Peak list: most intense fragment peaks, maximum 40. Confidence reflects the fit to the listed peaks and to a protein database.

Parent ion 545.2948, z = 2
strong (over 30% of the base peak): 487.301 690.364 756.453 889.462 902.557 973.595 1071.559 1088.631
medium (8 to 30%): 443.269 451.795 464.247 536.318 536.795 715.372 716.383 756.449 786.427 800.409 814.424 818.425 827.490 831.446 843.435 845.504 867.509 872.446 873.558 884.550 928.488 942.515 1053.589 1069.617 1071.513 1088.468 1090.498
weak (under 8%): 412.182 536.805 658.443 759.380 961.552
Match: TVAQTEALEK [probable]
PTMs: none
Chemical formula: C46H80N12O18
Precursor mass error: +3.4 ppm
Bond coverage: 4 of 9
Protein: Adenylate kinase (adk, A0A3M7L7U9)
Position in protein: 90-99
Species: Chryseobacterium nematophagum
Measured neutral mass: 1088.575 Da
Assignments: y8 889.462, y6 690.364, y7-18 800.409, y7 818.425, b8 814.424, y8-17 872.446

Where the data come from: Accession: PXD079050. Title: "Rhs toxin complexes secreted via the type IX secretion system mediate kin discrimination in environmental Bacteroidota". Biological source: Chryseobacterium nematophagum. Conditions of this sample: material: culture supernatant (secreted proteins); time: overnight culture; extract: TCA precipitation. The sample was digested using trypsin. Tandem mass spectra were obtained on timsTOF HT.